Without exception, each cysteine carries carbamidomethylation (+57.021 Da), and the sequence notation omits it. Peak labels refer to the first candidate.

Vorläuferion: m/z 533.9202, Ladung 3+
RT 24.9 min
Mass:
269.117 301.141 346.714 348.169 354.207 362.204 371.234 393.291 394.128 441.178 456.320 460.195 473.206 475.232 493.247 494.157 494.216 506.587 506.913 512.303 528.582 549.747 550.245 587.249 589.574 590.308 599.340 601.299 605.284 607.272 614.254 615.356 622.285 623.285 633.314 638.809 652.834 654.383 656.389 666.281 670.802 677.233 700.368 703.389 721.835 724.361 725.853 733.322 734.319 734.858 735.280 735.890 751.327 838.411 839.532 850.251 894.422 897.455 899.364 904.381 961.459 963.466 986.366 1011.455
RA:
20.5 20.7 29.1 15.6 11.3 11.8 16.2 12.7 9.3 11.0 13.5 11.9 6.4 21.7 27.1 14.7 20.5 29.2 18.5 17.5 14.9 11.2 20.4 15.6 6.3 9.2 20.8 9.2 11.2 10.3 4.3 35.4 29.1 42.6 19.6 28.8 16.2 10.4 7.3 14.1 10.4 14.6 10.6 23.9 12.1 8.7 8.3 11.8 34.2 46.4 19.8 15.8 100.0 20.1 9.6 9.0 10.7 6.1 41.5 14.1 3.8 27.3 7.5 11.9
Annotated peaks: 751.327 -> y6, 734.858 -> y12++, 615.356 -> b5, 622.285 -> y5, 638.809 -> y11-CH4SO++, 493.247 -> y4, 475.232 -> y4-H2O, 362.204 -> y3, 733.322 -> y6-H2O, 549.747 -> y9++, 441.178 -> y7-NH3++, 670.802 -> y11++, 725.853 -> y12-H2O++
ID: MKELLSM[Oxidation]EEMNTK, 99%
Elemental formula: C65H114N16O24S3
Precursor error: +2.1 ppm
Intensity explained: 31%
Bond coverage: 8 of 12
Neutral mass: 1598.739 Da
Order not fixed by the main ion series: E3-L4, S6-M7, N11-K13

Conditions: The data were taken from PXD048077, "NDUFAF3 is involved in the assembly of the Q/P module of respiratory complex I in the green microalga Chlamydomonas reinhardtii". The biological source of the sample is Chlamydomonas reinhardtii. The sample: material: purified mitochondria; extract: immunoprecipitation eluate. For digestion, trypsin was used. Acquisition was done on Q Exactive.